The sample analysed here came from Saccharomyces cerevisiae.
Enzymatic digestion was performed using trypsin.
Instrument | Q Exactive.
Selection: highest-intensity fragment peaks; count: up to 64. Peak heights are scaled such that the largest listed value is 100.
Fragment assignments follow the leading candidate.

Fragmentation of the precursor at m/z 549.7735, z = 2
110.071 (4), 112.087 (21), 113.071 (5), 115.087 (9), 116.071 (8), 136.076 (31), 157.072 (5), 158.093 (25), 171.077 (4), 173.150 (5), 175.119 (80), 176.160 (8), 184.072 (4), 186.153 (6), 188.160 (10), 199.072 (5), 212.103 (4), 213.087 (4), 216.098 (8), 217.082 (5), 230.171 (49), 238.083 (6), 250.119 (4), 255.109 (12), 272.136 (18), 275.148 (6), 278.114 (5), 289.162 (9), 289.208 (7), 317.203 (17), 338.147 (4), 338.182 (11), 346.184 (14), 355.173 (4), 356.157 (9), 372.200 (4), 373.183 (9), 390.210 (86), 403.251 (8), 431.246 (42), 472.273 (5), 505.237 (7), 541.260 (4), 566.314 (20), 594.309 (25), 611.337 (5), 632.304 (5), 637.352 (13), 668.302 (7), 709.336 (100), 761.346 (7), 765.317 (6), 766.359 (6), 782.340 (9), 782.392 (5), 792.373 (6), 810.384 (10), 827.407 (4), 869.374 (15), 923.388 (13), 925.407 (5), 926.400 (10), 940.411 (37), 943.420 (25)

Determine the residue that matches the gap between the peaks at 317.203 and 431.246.
gap=114.043; residue=asparagine (N); residue mass=114.043

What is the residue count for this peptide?
Length: 7 residues.

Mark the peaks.
175.119 [y1]; 289.162 [y2]; 390.210 [y3]; 505.237 [y4]; 668.302 [y5]; 782.340 [y6]; 317.203 [b1]; 431.246 [b2]; 594.309 [b3]; 709.336 [b4]; 810.384 [b5]; 158.093 [y1-17]; 272.136 [y2-17]; 372.200 [y3-18]; 373.183 [y3-17]; 765.317 [y6-17]; 792.373 [b5-18]; 289.208 [a1]; 403.251 [a2]; 566.314 [a3]; 782.392 [a5]; 541.260 [precursor-17^2]; 199.072 [internal-DT-18]; 216.098 [internal-TN]; 217.082 [internal-DT]; 250.119 [internal-NY-28]; 278.114 [internal-NY]; 112.087 [immonium R-17]; 136.076 [immonium Y]; 230.171 [tag ion]

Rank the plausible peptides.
{"(+229.16)-SNYDTNR": "secure, 99%"}

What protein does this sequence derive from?
V-type proton ATPase subunit a, vacuolar isoform (VPH1, P32563), residues 326 to 332.